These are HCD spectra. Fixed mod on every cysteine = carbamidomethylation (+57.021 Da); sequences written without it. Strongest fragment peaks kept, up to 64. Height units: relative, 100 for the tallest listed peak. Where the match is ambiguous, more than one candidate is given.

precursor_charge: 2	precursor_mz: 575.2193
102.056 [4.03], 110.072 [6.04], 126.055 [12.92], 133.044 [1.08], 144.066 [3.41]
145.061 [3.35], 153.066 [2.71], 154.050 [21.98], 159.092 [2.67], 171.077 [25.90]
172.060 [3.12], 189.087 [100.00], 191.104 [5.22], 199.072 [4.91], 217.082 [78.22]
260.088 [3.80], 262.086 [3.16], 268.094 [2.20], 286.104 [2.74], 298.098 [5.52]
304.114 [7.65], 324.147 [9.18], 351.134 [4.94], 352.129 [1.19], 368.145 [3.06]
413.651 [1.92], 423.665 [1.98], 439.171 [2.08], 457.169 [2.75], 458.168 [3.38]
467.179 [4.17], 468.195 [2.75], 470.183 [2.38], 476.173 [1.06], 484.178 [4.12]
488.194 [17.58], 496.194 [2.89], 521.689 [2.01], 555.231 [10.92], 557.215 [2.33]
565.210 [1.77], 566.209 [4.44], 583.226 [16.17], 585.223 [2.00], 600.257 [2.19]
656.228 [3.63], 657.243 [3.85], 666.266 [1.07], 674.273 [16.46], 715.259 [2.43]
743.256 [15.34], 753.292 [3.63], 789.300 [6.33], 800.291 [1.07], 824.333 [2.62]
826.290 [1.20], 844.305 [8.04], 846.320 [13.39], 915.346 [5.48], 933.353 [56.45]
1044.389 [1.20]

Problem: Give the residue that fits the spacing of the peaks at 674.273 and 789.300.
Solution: The gap comes to 115.027. The residue that fits is aspartate (D), residue mass 115.027.

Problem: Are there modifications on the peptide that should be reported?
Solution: No.

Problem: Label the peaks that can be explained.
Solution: y2 (191.104) | y3 (351.134) | y4 (488.194) | y5 (674.273) | y6 (789.300) | y7 (846.320) | y7^2+ (423.665) | y8 (933.353) | y8^2+ (467.179) | b2 (217.082) | b3 (304.114) | y4-18 (470.183) | y8-18 (915.346) | y9-18 (1044.389) | b2-18 (199.072) | b3-18 (286.104) | b9-18^2+ (521.689) | a2 (189.087) | precursor-18^2+ (566.209) | internal SG (145.061) | internal SGD (260.088) | internal CT (262.086) | internal HC (298.098) | internal WH (324.147) | internal DWH (439.171) | internal WHC (484.178) | internal GDWH (496.194) | internal WHCT (585.223) | imm. E (102.056) | imm. H (110.072) | imm. C(cam) (133.044) | imm. W (159.092)

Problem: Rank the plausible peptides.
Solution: SESGDWHCTA [confident]

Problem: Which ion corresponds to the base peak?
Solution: The signal at m/z 189.087 corresponds to a2, namely the first 2 residues (SE), charge 1+, minus CO.

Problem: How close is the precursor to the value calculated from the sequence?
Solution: The error is +4.1 ppm relative to the theoretical m/z of 575.2169.

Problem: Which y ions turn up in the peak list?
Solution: y2, y3, y4, y5, y6, y7 and y8.

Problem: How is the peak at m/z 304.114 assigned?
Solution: mz=304.114; ion=b3; description=the first 3 residues (SES), charge 1+